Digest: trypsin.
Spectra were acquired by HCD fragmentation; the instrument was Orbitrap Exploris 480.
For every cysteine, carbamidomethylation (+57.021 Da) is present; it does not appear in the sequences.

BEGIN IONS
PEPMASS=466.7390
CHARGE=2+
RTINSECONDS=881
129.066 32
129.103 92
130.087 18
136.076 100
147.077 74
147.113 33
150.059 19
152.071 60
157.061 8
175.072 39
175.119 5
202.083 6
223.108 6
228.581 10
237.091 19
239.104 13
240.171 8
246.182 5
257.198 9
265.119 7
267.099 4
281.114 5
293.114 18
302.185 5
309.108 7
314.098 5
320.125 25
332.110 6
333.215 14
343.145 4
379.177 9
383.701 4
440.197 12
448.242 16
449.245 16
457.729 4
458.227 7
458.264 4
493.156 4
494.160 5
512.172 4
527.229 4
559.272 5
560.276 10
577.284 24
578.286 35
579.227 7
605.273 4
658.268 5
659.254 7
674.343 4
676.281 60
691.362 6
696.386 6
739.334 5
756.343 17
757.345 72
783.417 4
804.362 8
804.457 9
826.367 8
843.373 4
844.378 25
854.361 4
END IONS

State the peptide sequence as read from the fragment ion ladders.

For the precursor at m/z 466.7390 in charge state 2+, the neutral mass is 931.463 Da.

y fragments, read from the C-terminus, starting with one water and one proton (19.018):
y1 150.059: +131.041 = M
y2 237.091: +87.032 = S
y(n) 579.227: +342.136 = a gap (residues unknown)
y(n) 676.281: +97.054 = P
y(n) 804.362: +128.081 = K
How far from the last y ion to MH+? 128.11 = K

Here is the b series, read from the N-terminus and starting from a proton (1.007):
b2 257.198: +256.191 = maybe K + K
b(n) 696.386: +439.188 = a gap (residues unknown)
b(n) 783.417: +87.031 = S
Last b ion to whole peptide (MH+, less water): 131.04 = M

From these steps alone: KKP[gap 342.136]SM.

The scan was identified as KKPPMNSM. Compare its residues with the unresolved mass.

The gap of 342.136 is PMN, calculated 342.136.
Calculated mass 931.462 Da; observed 931.463 Da.

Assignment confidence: firm
Labelled peaks: {"150.06": "y1", "237.09": "y2", "240.17": "b2-NH3", "257.20": "b2", "383.70": "b7-NH3++", "457.73": "prec-H2O++", "458.23": "prec-NH3++", "579.23": "y5", "658.27": "y6-H2O", "659.25": "y6-NH3", "676.28": "y6", "696.39": "b6", "783.42": "b7", "804.36": "y7"}